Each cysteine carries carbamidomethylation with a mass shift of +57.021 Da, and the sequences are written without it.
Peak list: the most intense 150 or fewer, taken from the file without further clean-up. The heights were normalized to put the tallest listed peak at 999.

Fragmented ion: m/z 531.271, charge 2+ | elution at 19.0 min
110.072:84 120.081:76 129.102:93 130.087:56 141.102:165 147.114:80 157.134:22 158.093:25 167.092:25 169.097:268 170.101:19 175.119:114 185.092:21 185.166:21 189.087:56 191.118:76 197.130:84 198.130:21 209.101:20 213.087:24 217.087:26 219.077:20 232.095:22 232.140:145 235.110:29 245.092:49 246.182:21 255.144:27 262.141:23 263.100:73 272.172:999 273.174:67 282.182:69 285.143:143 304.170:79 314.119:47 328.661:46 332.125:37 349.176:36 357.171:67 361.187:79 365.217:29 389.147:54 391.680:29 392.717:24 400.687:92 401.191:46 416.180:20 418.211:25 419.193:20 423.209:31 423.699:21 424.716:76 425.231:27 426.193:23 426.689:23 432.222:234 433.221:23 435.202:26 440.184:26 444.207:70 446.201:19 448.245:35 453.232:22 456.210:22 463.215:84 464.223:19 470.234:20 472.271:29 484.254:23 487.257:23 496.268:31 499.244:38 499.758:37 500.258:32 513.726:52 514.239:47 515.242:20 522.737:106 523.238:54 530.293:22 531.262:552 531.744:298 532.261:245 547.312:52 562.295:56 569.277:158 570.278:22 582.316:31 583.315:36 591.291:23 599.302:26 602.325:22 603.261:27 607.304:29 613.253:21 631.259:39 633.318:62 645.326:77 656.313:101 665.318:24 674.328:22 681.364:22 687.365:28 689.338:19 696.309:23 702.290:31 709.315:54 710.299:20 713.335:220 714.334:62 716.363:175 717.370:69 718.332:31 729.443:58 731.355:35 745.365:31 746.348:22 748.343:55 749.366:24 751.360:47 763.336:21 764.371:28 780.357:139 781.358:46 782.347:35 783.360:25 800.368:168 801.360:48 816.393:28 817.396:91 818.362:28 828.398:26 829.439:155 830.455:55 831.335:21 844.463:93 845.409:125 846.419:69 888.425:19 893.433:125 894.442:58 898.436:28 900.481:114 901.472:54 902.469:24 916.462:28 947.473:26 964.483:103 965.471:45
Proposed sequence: PALAM(ox)VNSDK [99%]
PTMs: oxidation on M5 | Cleavages seen: 8 of 9 | Observed mass: 1060.527 Da
Explained peaks: 129.102 -> y(1)-H2O; 130.087 -> y(1)-NH3; 141.102 -> a(2); 147.114 -> y(1); 169.097 -> b(2); 170.101 -> b(2) isotope; 262.141 -> y(2); 282.182 -> b(3); 349.176 -> y(3); 463.215 -> y(4); 464.223 -> y(4) isotope; 645.326 -> y(6)-CH4SO; 709.315 -> y(6); 716.363 -> y(7)-CH4SO; 717.370 -> y(7)-CH4SO isotope; 763.336 -> y(7)-NH3; 780.357 -> y(7); 781.358 -> y(7) isotope; 829.439 -> y(8)-CH4SO; 893.433 -> y(8); 894.442 -> y(8) isotope; 900.481 -> y(9)-CH4SO; 964.483 -> y(9)

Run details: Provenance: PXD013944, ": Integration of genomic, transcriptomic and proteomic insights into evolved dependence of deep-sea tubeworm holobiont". The proteins were cleaved with trypsin. Data acquired on LTQ Orbitrap.